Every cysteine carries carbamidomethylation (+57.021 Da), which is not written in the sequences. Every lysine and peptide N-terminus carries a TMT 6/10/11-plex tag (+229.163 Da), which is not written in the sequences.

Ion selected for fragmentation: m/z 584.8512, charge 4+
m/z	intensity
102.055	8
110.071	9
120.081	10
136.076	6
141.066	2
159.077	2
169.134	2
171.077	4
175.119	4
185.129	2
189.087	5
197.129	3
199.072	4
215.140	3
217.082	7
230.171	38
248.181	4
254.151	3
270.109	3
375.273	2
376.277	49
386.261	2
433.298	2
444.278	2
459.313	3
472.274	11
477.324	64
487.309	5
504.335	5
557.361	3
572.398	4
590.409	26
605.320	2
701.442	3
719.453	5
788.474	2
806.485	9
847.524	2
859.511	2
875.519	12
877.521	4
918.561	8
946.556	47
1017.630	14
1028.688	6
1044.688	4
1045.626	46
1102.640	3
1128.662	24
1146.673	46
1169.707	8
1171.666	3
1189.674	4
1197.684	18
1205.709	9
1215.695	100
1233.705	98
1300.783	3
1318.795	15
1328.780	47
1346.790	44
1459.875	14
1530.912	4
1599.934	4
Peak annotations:
376.28,y1 +K
477.32,y2 +T
590.41,y3 +L
719.45,y4 +E
806.49,y5 +S
877.52,y6 +A
875.52,b4
946.56,b5 +A
1045.63,b6 +V
1146.67,b7 +T
1233.71,b8 +S
1346.79,b9 +L
1459.88,b10 +L
1530.91,b11 +A
459.31,y2-H2O
572.40,y3-H2O
701.44,y4-H2O
788.47,y5-H2O
859.51,y6-H2O
1128.66,b7-H2O
1215.70,b8-H2O
1328.78,b9-H2O
1599.93,b12-H2O
847.52,a4
918.56,a5
1017.63,a6
1205.71,a8
1318.80,a9
141.07,int AS-H2O
159.08,int AS
171.08,int TS-H2O
185.13,int LA
189.09,int TS
197.13,int LT-H2O
199.07,int SE-H2O
215.14,int LT
217.08,int SE
102.06,Imm-E
230.17,intact tag
Proposed sequence: KAGCAVTSLLASELTK
Est. probability: 0.99
Close rivals: none close
Modifications: only the fixed ones; Molecular formula: C94[13C]12H185N22[15N]3O30S; Intensity explained: 86%; Bond coverage: 12 of 15; Protein's organism: Homo sapiens; Precursor neutral mass: 2335.376 Da

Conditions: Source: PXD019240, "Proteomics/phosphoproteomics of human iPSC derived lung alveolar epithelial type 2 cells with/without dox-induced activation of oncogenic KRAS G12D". Taxon: Homo sapiens. The protease used was trypsin. The data come from Q Exactive HF-X. These are deconvoluted peaks, so an ion of higher charge, the precursor included, can appear at its 1+ m/z.